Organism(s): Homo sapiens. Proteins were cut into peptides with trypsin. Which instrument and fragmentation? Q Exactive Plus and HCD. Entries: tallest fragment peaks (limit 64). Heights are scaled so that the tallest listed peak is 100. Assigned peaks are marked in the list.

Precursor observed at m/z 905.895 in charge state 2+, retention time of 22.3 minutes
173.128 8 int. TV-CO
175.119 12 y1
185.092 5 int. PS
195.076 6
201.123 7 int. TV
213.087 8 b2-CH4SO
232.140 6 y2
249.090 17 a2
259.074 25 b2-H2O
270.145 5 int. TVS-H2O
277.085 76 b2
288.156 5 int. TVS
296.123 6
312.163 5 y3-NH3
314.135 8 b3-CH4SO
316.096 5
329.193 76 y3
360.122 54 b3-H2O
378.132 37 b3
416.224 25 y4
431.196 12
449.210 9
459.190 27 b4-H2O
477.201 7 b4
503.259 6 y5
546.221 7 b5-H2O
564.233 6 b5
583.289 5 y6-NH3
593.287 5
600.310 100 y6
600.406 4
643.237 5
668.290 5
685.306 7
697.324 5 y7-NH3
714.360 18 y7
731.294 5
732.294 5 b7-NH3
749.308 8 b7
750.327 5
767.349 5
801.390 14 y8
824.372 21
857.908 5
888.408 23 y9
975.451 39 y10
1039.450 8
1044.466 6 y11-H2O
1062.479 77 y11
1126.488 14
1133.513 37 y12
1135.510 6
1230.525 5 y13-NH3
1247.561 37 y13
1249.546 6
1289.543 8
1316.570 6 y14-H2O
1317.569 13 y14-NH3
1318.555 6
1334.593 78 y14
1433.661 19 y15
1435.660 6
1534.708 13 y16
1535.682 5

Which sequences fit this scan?
1. M[+15.9949]ETVSNASSSSNPSSPGR | secure